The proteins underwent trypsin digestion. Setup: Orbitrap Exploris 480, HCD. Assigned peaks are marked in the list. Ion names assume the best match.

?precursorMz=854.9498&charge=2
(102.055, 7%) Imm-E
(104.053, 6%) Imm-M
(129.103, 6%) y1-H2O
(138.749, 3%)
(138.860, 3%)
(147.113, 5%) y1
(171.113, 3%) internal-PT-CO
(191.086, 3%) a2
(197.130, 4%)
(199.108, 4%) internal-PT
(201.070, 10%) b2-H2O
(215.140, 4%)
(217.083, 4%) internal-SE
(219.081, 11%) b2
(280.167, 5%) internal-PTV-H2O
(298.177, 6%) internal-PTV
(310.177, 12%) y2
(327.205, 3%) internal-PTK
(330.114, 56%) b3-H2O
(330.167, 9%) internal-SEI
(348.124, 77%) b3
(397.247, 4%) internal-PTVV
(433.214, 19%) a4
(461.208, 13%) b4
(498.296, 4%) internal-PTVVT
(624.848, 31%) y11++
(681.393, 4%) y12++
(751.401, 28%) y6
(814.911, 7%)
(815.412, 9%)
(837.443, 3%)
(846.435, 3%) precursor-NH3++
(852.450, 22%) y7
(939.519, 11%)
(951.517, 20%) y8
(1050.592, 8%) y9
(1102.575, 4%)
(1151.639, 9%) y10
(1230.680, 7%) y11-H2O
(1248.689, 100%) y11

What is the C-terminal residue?
Lysine (K)

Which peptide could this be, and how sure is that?
MSEIPTVVTPTKDYK (very high)

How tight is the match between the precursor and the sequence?
The error is +5.7 ppm, given a calculated m/z of 854.9449.

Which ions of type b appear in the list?
b2, b3 and b4.